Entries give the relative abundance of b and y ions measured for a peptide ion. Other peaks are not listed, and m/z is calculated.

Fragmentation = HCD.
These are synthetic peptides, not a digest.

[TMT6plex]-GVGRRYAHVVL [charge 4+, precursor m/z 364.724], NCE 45
132.102	70	y1
231.170	11	y2
252.499	41	b5 3+
287.192	50	b1
300.195	18	b4 2+
306.854	12	b6 3+
330.533	8	b7 3+
376.219	12	b8 3+
378.246	28	b5 2+
386.260	34	b2
429.253	6	y7 2+
443.282	25	b3
459.777	30	b6 2+
495.296	100	b7 2+
563.825	6	b8 2+
599.383	16	b4
857.499	2	y7
918.547	3	b6
989.584	8	b7

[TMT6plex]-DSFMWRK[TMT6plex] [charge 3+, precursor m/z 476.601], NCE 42
345.197	58	b1
359.732	7	y3 2+
376.276	89	y1
425.252	7	y4 2+
432.229	93	b2
498.786	7	y5 2+
526.763	5	b6 2+
542.302	44	y6 2+
579.298	100	b3
710.338	45	b4
896.417	6	b5

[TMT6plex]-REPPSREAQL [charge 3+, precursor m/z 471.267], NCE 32
132.102	15	y1
193.639	20	b1 2+
258.161	100	b2 2+
306.687	6	b3 2+
386.271	5	b1
398.729	2	b5 2+
449.243	6	y8 2+
515.314	4	b2
541.301	4	b7 2+
576.820	18	b8 2+
640.849	7	b9 2+
703.373	3	y6
800.426	5	y7
897.479	44	y8
1026.521	2	y9

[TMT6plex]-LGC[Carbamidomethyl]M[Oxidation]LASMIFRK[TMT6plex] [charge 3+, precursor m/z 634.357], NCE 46
343.254	46	b1
376.276	100	y1
400.276	35	b2
462.289	12	y5 2+
505.805	13	y6 2+
541.323	16	y7 2+
560.306	78	b3
597.865	12	y8 2+
679.445	7	y3
707.342	24	b4
792.529	14	y4
923.570	12	y5
1010.602	37	y6
1081.639	41	y7
1194.723	16	y8
1525.789	27	b11

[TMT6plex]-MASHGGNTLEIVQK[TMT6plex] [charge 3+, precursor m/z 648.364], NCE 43
328.673	57	b4 2+
357.184	64	b5 2+
361.211	22	b1
376.276	98	y1
385.694	48	b6 2+
432.248	33	b2
442.716	99	b7 2+
493.240	49	b8 2+
504.334	93	y2
519.280	100	b3
603.403	75	y3
614.303	11	b10 2+
656.339	33	b4
713.360	15	b5
716.487	31	y4
770.382	7	b6
845.529	20	y5
884.425	11	b7

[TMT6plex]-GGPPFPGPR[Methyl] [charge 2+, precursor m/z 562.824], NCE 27
189.135	20	y1
286.187	6	y2
287.192	16	b1
343.209	4	y3
344.213	30	b2
440.262	19	y4
441.266	8	b3
684.383	8	y6
685.387	100	b5
781.436	15	y7
782.440	7	b6
838.457	11	y8
839.461	28	b7
936.514	6	b8

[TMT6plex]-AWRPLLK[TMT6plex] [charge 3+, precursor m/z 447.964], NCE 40
245.184	1	y2 2+
301.207	70	b1
322.198	23	b3 2+
350.252	5	y4 2+
370.724	3	b4 2+
376.276	96	y1
427.266	7	b5 2+
483.808	3	b6 2+
487.287	48	b2
489.360	100	y2
521.342	9	y6 2+
602.444	32	y3
643.388	3	b3
699.497	74	y4
853.525	2	b5
966.609	2	b6